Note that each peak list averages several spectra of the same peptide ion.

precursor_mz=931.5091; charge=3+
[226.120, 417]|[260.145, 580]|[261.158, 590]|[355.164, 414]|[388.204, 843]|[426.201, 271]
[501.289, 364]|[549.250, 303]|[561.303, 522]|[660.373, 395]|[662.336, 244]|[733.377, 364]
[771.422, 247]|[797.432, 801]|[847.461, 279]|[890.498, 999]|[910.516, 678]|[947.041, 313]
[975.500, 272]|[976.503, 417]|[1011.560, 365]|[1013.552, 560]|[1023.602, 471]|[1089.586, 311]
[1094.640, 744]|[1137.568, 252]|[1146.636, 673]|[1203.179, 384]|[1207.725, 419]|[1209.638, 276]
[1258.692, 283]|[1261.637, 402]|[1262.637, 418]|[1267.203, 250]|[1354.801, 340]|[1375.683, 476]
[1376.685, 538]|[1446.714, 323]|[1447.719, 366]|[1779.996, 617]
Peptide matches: {"MKQIGNVELPQEAFLAILHVGKDNK": "firm, 99%"}
Molecular formula: C125H206N34O36S | Taxon: Escherichia coli
Annotated peaks:
226.12 → int. PQ
260.15 → b2
261.16 → y2
355.16 → int. PQE
388.20 → b3
426.20 → int. PQEA
501.29 → b4
561.30 → y5
660.37 → y6
771.42 → b7
797.43 → y7
890.50 → y16++
910.52 → y8
947.04 → y17++
1011.56 → y18++
1013.55 → b9
1023.60 → y9
1094.64 → y10
1146.64 → y21++
1203.18 → y22++
1207.73 → y11
1258.69 → y23-NH3++
1267.20 → y23++
1354.80 → y12
1780.00 → y16

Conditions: This sample is of Escherichia coli origin. Peptides were fragmented with HCD.